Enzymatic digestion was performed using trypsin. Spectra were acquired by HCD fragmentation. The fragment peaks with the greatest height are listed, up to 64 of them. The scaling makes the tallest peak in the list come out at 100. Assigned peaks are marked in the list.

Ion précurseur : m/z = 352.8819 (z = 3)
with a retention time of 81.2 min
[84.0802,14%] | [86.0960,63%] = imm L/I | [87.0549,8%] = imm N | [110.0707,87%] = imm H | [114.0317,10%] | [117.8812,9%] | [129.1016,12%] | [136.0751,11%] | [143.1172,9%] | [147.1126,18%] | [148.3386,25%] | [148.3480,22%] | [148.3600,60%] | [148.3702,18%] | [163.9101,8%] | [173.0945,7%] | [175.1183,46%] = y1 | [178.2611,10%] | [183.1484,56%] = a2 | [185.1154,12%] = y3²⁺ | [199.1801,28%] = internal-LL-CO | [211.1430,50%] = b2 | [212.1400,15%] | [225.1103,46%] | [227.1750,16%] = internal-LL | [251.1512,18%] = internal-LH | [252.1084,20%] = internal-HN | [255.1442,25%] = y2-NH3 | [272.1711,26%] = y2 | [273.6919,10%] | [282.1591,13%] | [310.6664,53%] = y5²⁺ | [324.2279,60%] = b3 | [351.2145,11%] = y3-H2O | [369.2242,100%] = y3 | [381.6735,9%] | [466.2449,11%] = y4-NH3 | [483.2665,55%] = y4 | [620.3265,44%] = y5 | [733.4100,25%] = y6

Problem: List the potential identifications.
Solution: PLLLHNPPR
Match probability: 0.99
Not ruled out: none

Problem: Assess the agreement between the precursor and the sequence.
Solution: The mass error is -0.1 ppm, as the calculated m/z is 352.8819.

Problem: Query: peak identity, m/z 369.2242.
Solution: The annotation at m/z 369.2242 is y3, which stands for the last 3 residues (PPR), charge 1+.